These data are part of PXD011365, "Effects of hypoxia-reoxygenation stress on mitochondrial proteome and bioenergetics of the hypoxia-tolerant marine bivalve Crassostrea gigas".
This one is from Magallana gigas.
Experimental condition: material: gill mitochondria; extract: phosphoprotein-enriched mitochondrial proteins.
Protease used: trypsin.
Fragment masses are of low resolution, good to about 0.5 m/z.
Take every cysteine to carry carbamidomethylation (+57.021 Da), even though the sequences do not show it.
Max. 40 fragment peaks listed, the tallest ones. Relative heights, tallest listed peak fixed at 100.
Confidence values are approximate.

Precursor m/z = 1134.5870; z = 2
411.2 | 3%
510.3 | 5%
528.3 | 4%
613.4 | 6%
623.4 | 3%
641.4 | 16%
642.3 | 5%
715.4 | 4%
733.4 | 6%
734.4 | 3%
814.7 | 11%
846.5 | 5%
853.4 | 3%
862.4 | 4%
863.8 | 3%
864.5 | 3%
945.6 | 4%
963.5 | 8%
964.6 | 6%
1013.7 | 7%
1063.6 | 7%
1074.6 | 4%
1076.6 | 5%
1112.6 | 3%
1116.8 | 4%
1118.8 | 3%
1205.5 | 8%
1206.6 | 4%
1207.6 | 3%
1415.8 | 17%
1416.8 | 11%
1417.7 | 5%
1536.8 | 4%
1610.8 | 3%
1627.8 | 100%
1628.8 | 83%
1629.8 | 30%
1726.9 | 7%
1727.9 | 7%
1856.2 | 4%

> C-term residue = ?
Lysine, K.

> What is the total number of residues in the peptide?
The peptide has 20 residues.

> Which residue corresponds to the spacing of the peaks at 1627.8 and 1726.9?
Delta = 99.1; match: valine (V) (residue mass 99.1).

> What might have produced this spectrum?
  LEGLEVPDPIMEVINEELTK [99%]

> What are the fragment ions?
613.4: a6, 623.4: b6-H2O, 641.4: b6, 642.3: b6 M+1, 715.4: y6-H2O, 733.4: y6, 734.4: y6 M+1, 814.7: y14²⁺, 846.5: y7, 853.4: b8, 945.6: y8, 1013.7: y18²⁺, 1063.6: b10, 1074.6: y9, 1205.5: y10, 1206.6: y10 M+1, 1415.8: y12, 1416.8: y12 M+1, 1610.8: y14-NH3, 1627.8: y14, 1628.8: y14 M+1, 1726.9: y15, 1727.9: y15 M+1

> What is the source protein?
Lon protease homolog, mitochondrial (CGI_10025364, K1REJ2), residues 547 to 566; number of other genes with the same peptide: 3.

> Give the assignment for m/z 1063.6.
Ion: b10. m/z: 1063.6. Corresponds to the first 10 residues (LEGLEVPDPI), charge 1+.

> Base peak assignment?
The ion at m/z 1627.8 is y14, corresponding to the last 14 residues (PDPIMEVINEELTK), charge 1+.